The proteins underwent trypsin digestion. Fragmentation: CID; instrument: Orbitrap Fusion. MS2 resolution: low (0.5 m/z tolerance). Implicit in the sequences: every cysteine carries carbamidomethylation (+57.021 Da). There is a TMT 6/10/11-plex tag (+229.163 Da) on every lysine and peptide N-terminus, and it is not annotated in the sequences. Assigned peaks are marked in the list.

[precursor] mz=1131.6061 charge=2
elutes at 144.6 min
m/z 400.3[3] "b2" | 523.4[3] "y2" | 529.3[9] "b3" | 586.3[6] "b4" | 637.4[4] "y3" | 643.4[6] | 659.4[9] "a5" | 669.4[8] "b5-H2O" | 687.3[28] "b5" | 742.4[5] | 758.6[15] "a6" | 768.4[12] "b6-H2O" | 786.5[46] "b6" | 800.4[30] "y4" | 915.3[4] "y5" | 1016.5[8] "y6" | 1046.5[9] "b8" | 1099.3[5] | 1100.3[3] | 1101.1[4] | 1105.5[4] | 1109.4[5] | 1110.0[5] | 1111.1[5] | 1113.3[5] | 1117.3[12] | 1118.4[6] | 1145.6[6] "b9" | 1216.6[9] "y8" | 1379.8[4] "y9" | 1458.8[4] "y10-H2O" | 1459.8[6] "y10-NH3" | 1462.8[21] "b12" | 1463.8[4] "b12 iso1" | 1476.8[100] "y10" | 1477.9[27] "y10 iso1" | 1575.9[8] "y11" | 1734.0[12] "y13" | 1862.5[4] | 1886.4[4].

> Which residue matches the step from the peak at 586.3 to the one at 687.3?
Observed difference: 101.0. Matching residue: threonine (T). Residue mass: 101.0.

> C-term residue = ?
Lysine [K].

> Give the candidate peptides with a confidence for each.
GIEGTVPYVTTDYNFK 0.99

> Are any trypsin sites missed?
No missed cleavages.

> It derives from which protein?
Polynucleotide 5'-hydroxyl-kinase NOL9 (NOL9, Q5SY16), residues 655 to 670.

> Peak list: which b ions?
b2, b3, b4, b5, b6, b8, b9 and b12.

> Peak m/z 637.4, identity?
m/z 637.4 is identified as y3, representing the last 3 residues (NFK), charge 1+.